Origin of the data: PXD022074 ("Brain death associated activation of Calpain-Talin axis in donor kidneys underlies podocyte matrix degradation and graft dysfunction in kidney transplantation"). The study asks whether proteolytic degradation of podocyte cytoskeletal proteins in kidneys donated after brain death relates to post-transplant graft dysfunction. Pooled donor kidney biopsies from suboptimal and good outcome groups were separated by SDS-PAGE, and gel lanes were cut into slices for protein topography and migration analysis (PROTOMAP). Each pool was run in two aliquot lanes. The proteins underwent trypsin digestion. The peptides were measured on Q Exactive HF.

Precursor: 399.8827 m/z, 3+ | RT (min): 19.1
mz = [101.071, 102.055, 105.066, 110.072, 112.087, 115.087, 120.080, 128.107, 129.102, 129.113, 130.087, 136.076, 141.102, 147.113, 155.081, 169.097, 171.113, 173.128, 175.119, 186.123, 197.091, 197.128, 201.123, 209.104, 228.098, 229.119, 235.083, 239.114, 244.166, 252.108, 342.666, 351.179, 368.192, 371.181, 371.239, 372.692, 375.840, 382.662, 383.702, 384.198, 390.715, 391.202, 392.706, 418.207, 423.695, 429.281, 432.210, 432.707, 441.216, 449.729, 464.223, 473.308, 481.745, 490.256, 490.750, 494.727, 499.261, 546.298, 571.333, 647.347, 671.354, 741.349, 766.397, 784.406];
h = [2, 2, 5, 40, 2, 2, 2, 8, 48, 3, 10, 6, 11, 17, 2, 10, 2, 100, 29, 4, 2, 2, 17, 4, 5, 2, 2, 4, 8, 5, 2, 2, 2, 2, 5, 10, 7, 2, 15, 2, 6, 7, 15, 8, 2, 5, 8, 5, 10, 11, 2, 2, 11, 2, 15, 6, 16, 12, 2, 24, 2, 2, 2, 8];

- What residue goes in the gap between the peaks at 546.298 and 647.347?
  The step is 101.049; threonine (T) has residue mass 101.048 and matches it.

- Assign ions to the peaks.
    175.119 y1
  418.207 y3
  546.298 y4
  647.347 y5
  784.406 y6
  392.706 y6++
  449.729 y7++
  499.261 y8++
  201.123 b2
  766.397 y6-H2O
  383.702 y6-H2O++
  441.216 y7-NH3++
  490.256 y8-H2O++
  490.750 y8-NH3++
  173.128 a2
  239.114 internal HT
  252.108 internal NH
  351.179 internal VNH
  101.071 immonium Q
  110.072 immonium H
  112.087 immonium R-NH3
  129.113 immonium R

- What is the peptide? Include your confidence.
  SIVNHTKQDR (high, 99%)